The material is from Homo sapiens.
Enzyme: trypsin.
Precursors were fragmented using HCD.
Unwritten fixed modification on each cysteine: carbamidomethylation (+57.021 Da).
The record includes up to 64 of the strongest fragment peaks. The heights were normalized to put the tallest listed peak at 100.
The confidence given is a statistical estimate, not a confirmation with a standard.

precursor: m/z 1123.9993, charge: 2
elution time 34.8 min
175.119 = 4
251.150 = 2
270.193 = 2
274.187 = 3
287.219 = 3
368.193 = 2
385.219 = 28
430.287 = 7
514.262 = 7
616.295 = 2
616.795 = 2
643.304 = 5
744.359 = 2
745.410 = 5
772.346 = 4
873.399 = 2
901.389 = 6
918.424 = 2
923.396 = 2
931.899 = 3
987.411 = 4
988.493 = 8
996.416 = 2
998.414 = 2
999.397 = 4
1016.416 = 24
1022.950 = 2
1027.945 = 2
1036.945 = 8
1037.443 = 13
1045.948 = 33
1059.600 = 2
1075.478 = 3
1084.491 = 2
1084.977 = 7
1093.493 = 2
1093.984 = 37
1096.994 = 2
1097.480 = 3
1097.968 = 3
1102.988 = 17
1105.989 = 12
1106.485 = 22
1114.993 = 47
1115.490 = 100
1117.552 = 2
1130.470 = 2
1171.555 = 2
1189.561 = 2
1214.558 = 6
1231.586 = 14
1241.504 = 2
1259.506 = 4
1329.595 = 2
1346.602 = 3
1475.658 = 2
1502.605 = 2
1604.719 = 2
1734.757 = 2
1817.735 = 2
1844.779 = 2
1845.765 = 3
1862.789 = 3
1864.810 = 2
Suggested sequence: RLDEEEEDNEGGEWERVR
Certainty: 99%
Chemical formula: C91H139N29O38
Precursor mass error: +0.2 ppm
Intensity explained: 74%
Backbone bonds with an ion: 14 of 17
Measured neutral mass: 2245.984 Da
Order taken from the database: G11-E13, W14-E15
Peaks accounted for: 1115.49 is precursor-NH3^2, 1114.99 is precursor-H2O^2, 1045.95 is y17^2, 385.22 is b3, 1016.42 is b8, 1231.59 is y10, 1037.44 is y17-NH3^2, 1036.95 is b17^2, 988.49 is y8, 430.29 is y3, 514.26 is b4, 901.39 is b7, 1214.56 is y10-NH3, 745.41 is y5, 643.30 is b5, 987.41 is b16^2, 772.35 is b6, 175.12 is y1, 1259.51 is b10, 999.40 is b8-NH3, 274.19 is y2, 1845.77 is y15-NH3, 1862.79 is y15, 1346.60 is y11, 931.90 is y15^2, 1502.61 is b13, 1475.66 is y12, 1130.47 is b9, 1604.72 is y13, 1329.60 is y11-NH3, 1817.74 is b15, 998.41 is b8-H2O, 616.80 is y10^2 M+1, 616.30 is y10^2, 368.19 is b3-NH3, 744.36 is a6, 270.19 is b2, 873.40 is a7, 1027.95 is b17-H2O^2, 1117.55 is y9, 1241.50 is b10-H2O, 1844.78 is y15-H2O